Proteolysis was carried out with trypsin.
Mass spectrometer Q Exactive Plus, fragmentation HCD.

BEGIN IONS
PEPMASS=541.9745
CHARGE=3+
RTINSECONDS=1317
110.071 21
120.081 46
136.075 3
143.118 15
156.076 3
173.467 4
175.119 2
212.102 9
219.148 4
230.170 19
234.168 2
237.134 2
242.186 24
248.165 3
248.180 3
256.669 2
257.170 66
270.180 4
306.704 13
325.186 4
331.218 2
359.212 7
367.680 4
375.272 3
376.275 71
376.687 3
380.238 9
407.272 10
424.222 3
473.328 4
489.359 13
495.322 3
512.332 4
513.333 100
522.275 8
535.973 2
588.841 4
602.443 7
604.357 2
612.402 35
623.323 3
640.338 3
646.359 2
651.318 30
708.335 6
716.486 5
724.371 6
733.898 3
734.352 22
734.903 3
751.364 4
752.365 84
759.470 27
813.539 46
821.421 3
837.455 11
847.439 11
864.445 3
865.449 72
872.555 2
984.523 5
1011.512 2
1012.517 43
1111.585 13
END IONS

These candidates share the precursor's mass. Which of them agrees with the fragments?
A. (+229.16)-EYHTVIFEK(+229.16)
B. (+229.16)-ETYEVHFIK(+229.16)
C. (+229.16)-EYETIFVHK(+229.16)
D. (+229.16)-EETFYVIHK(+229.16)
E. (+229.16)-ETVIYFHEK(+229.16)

Candidate C.

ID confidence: 99%
Peaks accounted for:
ion	m/z
y1	376.275
y2	513.333
y2²⁺	257.170
y3	612.402
y3²⁺	306.704
y4	759.470
y4²⁺	380.238
y5	872.555
b1	359.212
b2	522.275
b3	651.318
b4	752.365
b5	865.449
b6	1012.517
b7	1111.585
y2-H2O	495.322
b4-H2O	734.352
b5-H2O	847.439
a1	331.218
a3	623.323
a4	724.371
a5	837.455
a6	984.523
parent-H2O³⁺	535.973
internal-VH	237.134
Imm-H	110.071
Imm-F	120.081
Imm-Y	136.075
intact tag	230.170